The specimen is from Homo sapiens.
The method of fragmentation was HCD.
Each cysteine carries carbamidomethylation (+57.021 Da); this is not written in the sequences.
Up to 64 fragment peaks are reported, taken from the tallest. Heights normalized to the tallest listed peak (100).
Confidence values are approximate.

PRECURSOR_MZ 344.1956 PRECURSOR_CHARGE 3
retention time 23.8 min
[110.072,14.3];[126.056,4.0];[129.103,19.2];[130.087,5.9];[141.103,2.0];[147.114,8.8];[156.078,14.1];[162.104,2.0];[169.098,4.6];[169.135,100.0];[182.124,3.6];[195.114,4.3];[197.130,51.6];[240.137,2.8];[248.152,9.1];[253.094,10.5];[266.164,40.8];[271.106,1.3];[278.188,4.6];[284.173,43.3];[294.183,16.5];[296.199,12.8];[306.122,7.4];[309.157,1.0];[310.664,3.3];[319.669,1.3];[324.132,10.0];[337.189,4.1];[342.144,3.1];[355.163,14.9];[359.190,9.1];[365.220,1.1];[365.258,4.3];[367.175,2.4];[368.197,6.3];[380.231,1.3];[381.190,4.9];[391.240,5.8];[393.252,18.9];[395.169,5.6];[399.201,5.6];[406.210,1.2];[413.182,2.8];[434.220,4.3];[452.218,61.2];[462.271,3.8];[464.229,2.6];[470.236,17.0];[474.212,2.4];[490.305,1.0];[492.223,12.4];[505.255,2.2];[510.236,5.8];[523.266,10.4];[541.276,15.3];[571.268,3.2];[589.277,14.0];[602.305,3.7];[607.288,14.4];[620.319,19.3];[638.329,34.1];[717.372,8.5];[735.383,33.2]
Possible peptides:
1. VPVPPAADHK (confidence 0.99)
Elemental formula: C47H75N13O13
Calculated monoisotopic mass: 1029.5607 Da
Precursor error: +4.1 ppm
Protein: Matrix metalloproteinase-26 (MMP26, Q9NRE1)
Location: 18-27
Precursor neutral mass: 1029.565 Da
Fragment ions: 169.135 (a2), 452.218 (PPAAD internal), 197.130 (b2), 284.173 (y2), 266.164 (y2-H2O), 638.329 (y6), 735.383 (y7), 620.319 (y6-H2O), 129.103 (y1-H2O), 393.252 (b4), 470.236 (y4), 294.183 (PVP internal), 541.276 (y5), 355.163 (PAAD internal), 110.072 (imm. H), 589.277 (PPAADH internal), 296.199 (b3), 492.223 (PAADH internal), 253.094 (DH internal), 523.266 (y5-H2O), 324.132 (ADH internal), 359.190 (y7-H2O++), 147.114 (y1), 717.372 (y7-H2O), 368.197 (y7++), 130.087 (y1-NH3), 399.201 (y3), 395.169 (AADH internal), 381.190 (y3-H2O), 278.188 (b3-H2O), 169.098 (PA internal), 365.258 (a4), 195.114 (PP internal), 337.189 (PPAA internal), 462.271 (PVPPA internal), 310.664 (y6-H2O++), 240.137 (PAA internal), 141.103 (PA-CO internal), 319.669 (y6++), 365.220 (VPPA internal), 490.305 (b5)